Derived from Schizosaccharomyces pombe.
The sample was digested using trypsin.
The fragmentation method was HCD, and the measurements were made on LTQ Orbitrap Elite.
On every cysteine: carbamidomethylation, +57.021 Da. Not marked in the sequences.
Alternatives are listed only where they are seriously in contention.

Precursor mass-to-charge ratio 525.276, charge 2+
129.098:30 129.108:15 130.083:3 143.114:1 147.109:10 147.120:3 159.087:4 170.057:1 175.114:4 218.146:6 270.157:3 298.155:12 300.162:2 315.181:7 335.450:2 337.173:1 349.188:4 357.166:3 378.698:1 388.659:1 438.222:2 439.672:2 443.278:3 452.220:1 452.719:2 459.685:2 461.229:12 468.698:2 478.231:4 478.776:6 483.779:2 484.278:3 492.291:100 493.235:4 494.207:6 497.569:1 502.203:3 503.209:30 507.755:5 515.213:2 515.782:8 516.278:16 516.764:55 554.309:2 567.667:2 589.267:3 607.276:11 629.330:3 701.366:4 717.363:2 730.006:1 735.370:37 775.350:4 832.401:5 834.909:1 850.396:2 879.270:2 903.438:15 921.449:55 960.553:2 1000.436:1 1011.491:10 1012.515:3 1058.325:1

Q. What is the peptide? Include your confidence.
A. KWKEEMAK
Reliability: near certain, 99%

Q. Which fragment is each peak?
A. y3 (349.188) | y4 (478.231) | y5 (607.276) | y6 (735.370) | y7 (921.449) | y7(2+) (461.229) | b2 (315.181) | b3 (443.278) | b5 (701.366) | b6 (832.401) | b7 (903.438) | b7(2+) (452.220) | y5-H2O (589.267) | y6-H2O (717.363) | y7-NH3(2+) (452.719) | b2-NH3 (298.155) | b4-H2O (554.309) | prec-NH3(2+) (516.764)

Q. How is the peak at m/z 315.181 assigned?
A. m/z 315.181: b2, the first 2 residues (KW), charge 1+.

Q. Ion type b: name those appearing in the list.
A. b2, b3, b5, b6 and b7.

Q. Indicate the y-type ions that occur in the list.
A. y3, y4, y5, y6 and y7.

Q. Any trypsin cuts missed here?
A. The missed-cleavage count is 2, with no cut after K1 and K3.